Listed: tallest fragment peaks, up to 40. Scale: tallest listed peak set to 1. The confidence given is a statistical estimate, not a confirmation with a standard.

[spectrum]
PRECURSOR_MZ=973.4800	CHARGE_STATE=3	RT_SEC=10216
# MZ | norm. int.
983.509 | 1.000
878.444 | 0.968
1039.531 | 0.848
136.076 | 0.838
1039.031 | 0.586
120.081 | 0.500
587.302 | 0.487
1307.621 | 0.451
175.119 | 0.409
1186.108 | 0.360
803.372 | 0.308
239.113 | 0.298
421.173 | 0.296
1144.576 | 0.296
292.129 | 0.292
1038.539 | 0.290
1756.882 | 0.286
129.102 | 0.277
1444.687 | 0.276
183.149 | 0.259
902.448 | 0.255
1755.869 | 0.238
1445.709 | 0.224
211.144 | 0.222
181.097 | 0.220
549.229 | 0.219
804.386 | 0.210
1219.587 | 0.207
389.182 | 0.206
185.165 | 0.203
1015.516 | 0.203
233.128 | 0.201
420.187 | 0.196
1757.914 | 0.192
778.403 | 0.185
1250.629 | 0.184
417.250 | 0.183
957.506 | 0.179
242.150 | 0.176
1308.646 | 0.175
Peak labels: 983.509 y17^2+, 878.444 y15^2+, 1039.531 y18-NH3^2+, 136.076 imm Y, 1039.031 y18-H2O^2+, 120.081 imm F, 587.302 y5, 1307.621 y11, 175.119 y1, 1186.108 y20^2+, 803.372 y7, 239.113 internal TH, 1144.576 y10, 292.129 b2, 1756.882 b14-H2O, 1444.687 y12, 183.149 internal PL-CO, 902.448 y8, 1755.869 y15, 211.144 internal PL, 1015.516 y9, 420.187 b3
Peptide: YQQQYLQ[Deamidated]PLPLTHYELVTDAFGHR, low, 45%; else YQQQ[Deamidated]YLQPLPLTHYELVTDAFGHR, low, 40%; else YQQ[Deamidated]QYLQPLPLTHYELVTDAFGHR, very low, 15%
Localization is not certain.

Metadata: Source organism: Homo sapiens. Digestion protease: trypsin. How were the ions fragmented? By HCD.